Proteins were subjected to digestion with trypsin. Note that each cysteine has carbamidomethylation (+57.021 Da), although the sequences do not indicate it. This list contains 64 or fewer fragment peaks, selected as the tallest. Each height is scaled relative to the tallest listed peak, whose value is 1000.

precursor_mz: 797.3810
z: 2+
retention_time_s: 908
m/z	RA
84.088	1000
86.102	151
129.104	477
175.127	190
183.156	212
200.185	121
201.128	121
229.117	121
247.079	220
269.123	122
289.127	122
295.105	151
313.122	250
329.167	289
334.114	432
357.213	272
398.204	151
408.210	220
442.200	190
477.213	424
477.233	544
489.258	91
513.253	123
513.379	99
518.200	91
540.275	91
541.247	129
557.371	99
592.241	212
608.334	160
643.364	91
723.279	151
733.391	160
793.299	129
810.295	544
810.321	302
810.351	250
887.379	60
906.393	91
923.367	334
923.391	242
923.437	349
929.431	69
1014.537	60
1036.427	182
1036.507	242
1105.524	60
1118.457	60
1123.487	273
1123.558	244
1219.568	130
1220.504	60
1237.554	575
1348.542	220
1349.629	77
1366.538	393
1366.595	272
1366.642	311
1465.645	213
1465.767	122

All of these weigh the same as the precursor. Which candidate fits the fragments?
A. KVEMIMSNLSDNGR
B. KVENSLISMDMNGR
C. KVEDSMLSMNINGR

B fits best. Matched b and y ions per candidate: 4 for A, 11 for B and 4 for C.

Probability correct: 99%
Peak annotations: 477.233 is y4 | 592.241 is y5 +D | 723.279 is y6 +M | 810.321 is y7 +S | 923.391 is y8 +I | 1036.507 is y9 +L | 1123.558 is y10 +S | 1237.554 is y11 +N | 1366.595 is y12 +E | 1465.645 is y13 +V | 357.213 is b3 +KVE | 329.167 is y3-NH3 | 793.299 is y7-NH3 | 906.393 is y8-NH3 | 1105.524 is y10-H2O | 1219.568 is y11-H2O | 1220.504 is y11-NH3 | 1348.542 is y12-H2O | 1349.629 is y12-NH3 | 540.275 is b5-H2O | 541.247 is b5-NH3